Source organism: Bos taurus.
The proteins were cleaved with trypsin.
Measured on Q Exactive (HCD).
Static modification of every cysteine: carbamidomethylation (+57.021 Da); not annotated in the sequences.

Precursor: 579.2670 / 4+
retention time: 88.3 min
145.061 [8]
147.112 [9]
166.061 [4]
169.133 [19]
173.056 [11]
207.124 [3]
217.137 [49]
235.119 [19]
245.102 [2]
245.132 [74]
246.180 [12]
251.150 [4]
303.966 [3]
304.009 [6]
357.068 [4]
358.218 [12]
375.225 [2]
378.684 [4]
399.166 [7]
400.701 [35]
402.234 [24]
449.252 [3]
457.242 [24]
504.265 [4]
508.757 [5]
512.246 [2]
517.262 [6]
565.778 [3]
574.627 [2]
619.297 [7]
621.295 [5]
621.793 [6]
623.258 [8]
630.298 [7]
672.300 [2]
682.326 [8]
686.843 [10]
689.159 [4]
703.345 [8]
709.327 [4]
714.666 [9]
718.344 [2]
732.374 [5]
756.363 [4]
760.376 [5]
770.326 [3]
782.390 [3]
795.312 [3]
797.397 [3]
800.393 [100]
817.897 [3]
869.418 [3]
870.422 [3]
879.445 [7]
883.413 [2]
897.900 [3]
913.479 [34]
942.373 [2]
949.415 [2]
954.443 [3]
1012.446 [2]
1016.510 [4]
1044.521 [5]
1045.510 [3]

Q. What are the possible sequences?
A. {"GDPHICDFLENHFLDEEVK": "high, 99%"}

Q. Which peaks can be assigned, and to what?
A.
a(2): 145.061
y(1): 147.112
b(2): 173.056
y(2): 246.180
y(3): 375.225
y(4): 504.265
y(8)++: 508.757
y(9)++: 565.778
y(5): 619.297
y(10)-H2O++: 621.295
y(10)-NH3++: 621.793
int PHICD: 623.258
y(10)++: 630.298
y(16)+++: 682.326
y(11)++: 686.843
y(17)+++: 714.666
y(6): 732.374
y(12)++: 760.376
int PHICDF: 770.326
b(7): 795.312
y(13)++: 817.897
y(7): 879.445
y(14)++: 897.900
b(8): 942.373
y(15)++: 954.443
y(8): 1016.510
Further peaks fit a co-eluting peptide: IMLPWDPTGK (2+), giving b(2) 245.132, b(3) 358.218, y(4) 402.234, y(5) 517.262, y(6) 703.345, y(7) 800.393, y(8) 913.479, y(9) 1044.521